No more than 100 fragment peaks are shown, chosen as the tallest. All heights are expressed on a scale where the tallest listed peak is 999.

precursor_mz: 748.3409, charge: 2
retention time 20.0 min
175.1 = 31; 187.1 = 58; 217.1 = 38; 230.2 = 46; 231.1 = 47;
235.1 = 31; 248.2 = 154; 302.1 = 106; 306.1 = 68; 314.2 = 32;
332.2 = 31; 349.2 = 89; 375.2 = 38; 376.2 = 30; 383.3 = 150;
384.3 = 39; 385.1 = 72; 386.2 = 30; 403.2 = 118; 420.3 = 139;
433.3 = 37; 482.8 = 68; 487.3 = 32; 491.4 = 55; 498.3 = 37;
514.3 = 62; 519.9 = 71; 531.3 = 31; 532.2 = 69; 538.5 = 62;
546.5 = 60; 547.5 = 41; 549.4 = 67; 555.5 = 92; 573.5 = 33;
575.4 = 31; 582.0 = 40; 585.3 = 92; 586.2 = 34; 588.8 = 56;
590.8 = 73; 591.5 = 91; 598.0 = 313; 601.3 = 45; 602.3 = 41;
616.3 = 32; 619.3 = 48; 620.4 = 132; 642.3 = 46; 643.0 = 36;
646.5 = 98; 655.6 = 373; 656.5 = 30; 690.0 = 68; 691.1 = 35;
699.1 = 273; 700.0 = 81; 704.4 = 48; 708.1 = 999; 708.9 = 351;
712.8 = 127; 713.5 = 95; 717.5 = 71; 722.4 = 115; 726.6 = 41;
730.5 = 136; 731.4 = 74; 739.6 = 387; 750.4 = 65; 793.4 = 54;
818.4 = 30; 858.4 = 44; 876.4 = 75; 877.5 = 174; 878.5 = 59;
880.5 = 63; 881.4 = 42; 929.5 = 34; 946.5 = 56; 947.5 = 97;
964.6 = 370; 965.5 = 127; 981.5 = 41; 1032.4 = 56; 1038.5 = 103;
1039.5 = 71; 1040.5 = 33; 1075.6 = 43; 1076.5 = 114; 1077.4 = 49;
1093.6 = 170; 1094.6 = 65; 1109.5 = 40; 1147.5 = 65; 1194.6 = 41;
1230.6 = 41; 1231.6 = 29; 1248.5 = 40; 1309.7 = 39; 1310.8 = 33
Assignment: ADDTESKEAEATTK
ID confidence: very strong
Not ruled out: none found
PTMs: none
Monoisotopic mass: 1494.6686 Da
Explained intensity: 47%
Bonds covered: 11 of 13
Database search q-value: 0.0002
Observed mass: 1494.667 Da
Peak assignments:
y2	248.2
y3	349.2
y4	420.3
y5	549.4
y6	620.4
y8	877.5
y9	964.6
y10	1093.6
y11	1194.6
y11++	598.0
y12	1309.7
y12++	655.6
y13++	712.8
b2	187.1
b3	302.1
b4	403.2
b5	532.2
b6	619.3
b8	876.4
b9	947.5
b10	1076.5
b11	1147.5
b12	1248.5
y2-H2O	230.2
y5-H2O	531.3
y9-H2O	946.5
y10-H2O	1075.6
y12-H2O++	646.5
b4-H2O	385.1
b5-H2O	514.3
b6-H2O	601.3
b8-H2O	858.4
b9-H2O	929.5
b12-H2O	1230.6
precursor-H2O++	739.6
y8 isotope	878.5
y9 isotope	965.5
b10 isotope	1077.4
y10 isotope	1094.6
y12 isotope	1310.8

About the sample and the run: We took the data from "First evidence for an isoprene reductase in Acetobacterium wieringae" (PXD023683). Recorded for this sample: organism: enrichment culture (Acetobacterium wieringae and Comamonas sp.); material: cells; medium: H2/bicarbonate minimal medium; treatment: no isoprene; time: 10 days. Protease used: trypsin. Recorded with HCD fragmentation (instrument: Orbitrap Fusion Lumos). Fragment m/z values are accurate only to about 0.5.